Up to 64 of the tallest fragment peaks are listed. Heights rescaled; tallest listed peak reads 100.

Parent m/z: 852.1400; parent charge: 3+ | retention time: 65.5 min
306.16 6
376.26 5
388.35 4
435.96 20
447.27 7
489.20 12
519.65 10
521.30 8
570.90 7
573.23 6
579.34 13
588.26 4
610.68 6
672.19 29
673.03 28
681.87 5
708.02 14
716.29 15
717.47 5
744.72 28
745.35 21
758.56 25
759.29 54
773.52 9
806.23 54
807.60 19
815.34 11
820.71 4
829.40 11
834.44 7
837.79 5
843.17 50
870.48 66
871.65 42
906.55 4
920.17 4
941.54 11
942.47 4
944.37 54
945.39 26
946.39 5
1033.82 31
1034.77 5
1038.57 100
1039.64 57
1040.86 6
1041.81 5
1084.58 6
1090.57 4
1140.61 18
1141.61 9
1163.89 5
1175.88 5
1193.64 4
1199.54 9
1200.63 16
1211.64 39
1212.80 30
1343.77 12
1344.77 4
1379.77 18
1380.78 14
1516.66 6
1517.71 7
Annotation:
376.26 y1 +K(+229.16)
447.27 y2 +A
716.29 y5 +PTA
773.52 y6 +G
870.48 y7 +P
435.96 y7^2
941.54 y8 +A
1038.57 y9 +P
519.65 y9^2
1175.88 y10 +H
588.26 y10^2
1343.77 y12 +PA
672.19 y12^2
708.02 y13^2 +A
806.23 y15^2 +PV
1033.82 y20^2
388.35 b2 +(+229.16)-SA
489.20 b3 +T
815.34 b7
944.37 b8 +E
1140.61 b10 +PV
1211.64 b11 +A
1379.77 b13 +PA
1516.66 b14 +H
759.29 b14^2
807.60 b15^2 +P
843.17 b16^2 +A
920.17 b18^2 +PG
1193.64 b11-18
717.47 y5 iso1
871.65 y7 iso1
942.47 y8 iso1
945.39 b8 iso1
1039.64 y9 iso1
1141.61 b10 iso1
1212.80 b11 iso1
1344.77 y12 iso1
1380.78 b13 iso1
1517.71 b14 iso1
Likeliest peptide: (+229.16)-SATPSAAEPVAPAHPAPGPTAAK(+229.16) (prob. 0.99)
Theoretical neutral mass: 2553.3957 Da
Precursor error: +1.0 ppm
Backbone bonds with an ion: 14 of 22
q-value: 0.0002
Protein: Nucleolar pre-ribosomal-associated protein 1 (PAPYR_2787, A0ABQ8UR54)
Taxon: Paratrimastix pyriformis
Order not fixed by the main ion series: S1-A2, P4-A7, P9-V10, P12-A13, P19-A21

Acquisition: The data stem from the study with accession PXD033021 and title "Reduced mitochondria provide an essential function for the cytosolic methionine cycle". The sample under study is from Paratrimastix pyriformis. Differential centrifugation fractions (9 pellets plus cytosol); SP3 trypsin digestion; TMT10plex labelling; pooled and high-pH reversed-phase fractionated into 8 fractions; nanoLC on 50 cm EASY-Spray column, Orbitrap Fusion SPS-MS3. Sample details: material: cells; tmt channels: differential centrifugation subcellular fractions (LOPIT). Peptides were produced with trypsin as the protease. Acquisition details: instrument Orbitrap Fusion, fragmentation CID. Expect fragment mass errors of up to 0.5 m/z.